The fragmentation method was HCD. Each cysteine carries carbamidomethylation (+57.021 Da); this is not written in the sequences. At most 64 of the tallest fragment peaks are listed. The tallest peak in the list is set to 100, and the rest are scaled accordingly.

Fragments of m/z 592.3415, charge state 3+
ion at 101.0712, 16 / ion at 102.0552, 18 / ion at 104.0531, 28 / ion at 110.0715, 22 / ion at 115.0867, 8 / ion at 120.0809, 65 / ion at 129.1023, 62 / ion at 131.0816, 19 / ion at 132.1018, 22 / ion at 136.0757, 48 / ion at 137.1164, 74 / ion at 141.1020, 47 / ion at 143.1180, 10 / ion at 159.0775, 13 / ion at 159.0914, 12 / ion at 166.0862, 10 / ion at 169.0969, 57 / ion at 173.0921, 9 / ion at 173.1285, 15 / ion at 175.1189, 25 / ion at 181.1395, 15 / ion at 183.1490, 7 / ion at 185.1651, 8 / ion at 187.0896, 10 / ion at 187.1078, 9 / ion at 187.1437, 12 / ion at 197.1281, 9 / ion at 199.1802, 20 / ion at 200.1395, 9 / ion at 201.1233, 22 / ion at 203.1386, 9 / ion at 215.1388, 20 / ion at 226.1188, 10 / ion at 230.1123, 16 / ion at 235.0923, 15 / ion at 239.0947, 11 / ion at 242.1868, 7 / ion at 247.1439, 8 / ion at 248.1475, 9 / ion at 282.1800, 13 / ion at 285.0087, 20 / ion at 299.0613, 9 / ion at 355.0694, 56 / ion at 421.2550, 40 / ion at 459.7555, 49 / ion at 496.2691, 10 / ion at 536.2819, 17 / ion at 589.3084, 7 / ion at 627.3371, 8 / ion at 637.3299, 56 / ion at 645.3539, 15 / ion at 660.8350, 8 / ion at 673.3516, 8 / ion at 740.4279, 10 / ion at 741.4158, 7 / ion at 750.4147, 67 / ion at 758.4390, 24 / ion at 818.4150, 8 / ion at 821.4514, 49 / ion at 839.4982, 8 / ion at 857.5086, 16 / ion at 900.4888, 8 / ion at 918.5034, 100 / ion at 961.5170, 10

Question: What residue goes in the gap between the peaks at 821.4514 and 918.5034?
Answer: Gap 97.0520: proline (P), residue mass 97.0528.

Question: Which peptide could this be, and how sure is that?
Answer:
- IKTQSSLVPALTDFVR (near certain)

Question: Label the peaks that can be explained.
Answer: y1 at 175.1189; y3 at 421.2550; y4 at 536.2819; y5 at 637.3299; y6 at 750.4147; y7 at 821.4514; y8 at 918.5034; y8++ at 459.7555; b2 at 242.1868; b6 at 645.3539; b7 at 758.4390; b8 at 857.5086; y8-H2O at 900.4888; b7-H2O at 740.4279; b7-NH3 at 741.4158; b8-H2O at 839.4982; internal PAL at 282.1800; Q immonium at 101.0712; F immonium at 120.0809

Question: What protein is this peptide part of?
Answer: Protein CutA (CUTA, O60888), residues 123 to 138.

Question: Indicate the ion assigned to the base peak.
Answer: The peak at m/z 918.5034 is the ion y8, which here means the last 8 residues (PALTDFVR), charge 1+.

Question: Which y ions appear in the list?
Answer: y1, y3, y4, y5, y6, y7 and y8.